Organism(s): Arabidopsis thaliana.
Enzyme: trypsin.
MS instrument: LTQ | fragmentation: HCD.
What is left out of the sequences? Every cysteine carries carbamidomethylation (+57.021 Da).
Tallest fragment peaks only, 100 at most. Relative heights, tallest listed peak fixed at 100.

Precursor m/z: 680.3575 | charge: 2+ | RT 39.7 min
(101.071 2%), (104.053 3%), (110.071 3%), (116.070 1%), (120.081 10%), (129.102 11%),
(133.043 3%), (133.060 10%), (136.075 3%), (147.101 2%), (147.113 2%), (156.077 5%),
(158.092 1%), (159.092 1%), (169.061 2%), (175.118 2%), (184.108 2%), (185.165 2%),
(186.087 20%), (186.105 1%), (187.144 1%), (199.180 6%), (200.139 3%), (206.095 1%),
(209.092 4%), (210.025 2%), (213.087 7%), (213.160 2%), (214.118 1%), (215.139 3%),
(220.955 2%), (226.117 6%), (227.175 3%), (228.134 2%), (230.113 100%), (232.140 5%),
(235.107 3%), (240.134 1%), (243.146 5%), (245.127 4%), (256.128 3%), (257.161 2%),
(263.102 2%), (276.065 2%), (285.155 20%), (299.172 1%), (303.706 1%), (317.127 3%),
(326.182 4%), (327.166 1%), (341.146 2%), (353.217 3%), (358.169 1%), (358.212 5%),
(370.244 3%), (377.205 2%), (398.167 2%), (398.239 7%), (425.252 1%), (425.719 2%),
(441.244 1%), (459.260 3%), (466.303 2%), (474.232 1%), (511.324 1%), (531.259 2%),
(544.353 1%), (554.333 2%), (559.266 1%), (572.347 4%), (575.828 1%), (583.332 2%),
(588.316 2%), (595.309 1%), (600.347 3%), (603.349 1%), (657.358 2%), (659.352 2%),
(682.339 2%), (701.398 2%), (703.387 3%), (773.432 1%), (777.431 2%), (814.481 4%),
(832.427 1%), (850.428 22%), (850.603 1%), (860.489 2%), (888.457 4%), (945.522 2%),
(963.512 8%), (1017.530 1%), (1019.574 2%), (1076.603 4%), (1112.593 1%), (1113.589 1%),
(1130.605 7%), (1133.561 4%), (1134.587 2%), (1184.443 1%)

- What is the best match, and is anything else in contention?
  * NKPFITLMGQPN - 99%

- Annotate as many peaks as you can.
  230.113 y2+ | 133.060 y1+ | 120.081 F immonium | 1130.605 b10+ | 213.087 y2-NH3+ | 226.117 b2-NH3+ | 243.146 b2+ | 358.212 int. PFI | 814.481 b7+ | 572.347 int. PFITL | 600.347 b5+ | 317.127 int. MGQ | 703.387 int. PFITLM | 459.260 int. PFIT | 104.053 M immonium | 398.167 y4-NH3+ | 101.071 Q immonium | 945.522 b8+ | 341.146 y3-NH3+ | 701.398 b6+ | 1113.589 b10-H2O+ 13C | 358.169 y3+ | 1112.593 b10-H2O+

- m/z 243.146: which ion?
  Peak m/z 243.146 -> b2+: the first 2 residues (NK), charge 1+.